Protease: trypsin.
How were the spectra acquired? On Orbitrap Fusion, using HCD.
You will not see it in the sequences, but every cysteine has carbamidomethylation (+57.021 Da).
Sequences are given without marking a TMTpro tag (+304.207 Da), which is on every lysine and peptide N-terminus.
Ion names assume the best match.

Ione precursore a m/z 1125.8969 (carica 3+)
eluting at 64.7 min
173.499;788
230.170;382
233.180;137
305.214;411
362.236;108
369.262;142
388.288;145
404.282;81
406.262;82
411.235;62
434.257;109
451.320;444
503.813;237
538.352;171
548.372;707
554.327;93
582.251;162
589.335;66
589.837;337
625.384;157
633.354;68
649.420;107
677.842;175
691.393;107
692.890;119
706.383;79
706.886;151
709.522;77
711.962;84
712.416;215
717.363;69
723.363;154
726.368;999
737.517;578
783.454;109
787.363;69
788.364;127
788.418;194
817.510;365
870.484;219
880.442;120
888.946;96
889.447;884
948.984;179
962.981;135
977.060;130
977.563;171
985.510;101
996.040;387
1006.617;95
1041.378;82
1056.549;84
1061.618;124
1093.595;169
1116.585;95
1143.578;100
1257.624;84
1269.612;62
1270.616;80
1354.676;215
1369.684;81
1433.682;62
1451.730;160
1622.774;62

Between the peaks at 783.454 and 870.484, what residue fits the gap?
The step is 87.030; serine (S) has residue mass 87.032 and matches it.

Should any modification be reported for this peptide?
No, nothing to report.

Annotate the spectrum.
- 451.320: y1
- 538.352: y2
- 625.384: y3
- 712.416: y4
- 783.454: y5
- 870.484: y6
- 985.510: y7
- 1056.549: y8
- 1143.578: y9
- 1257.624: y11
- 1354.676: y12
- 677.842: y12^2
- 1451.730: y13
- 726.368: y13^2
- 737.517: b1
- 369.262: b1^2
- 1006.617: b4
- 503.813: b4^2
- 589.837: b6^2
- 633.354: b7^2
- 706.886: b8^2
- 788.418: b9^2
- 889.447: b11^2
- 962.981: b12^2
- 717.363: y13-H2O^2
- 880.442: b11-H2O^2
- 709.522: a1
- 305.214: cleaved tag

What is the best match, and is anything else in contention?
KPGDGDSFYSDFPPGGSADSASSSK - high, 99%

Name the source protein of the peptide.
ADAM metallopeptidase domain 22 (Adam22, A0A8I5Y6E8), residues 774 to 798 (shared; other genes: 1).

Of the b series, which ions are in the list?
b1, b4, b6, b7, b8, b9, b11 and b12.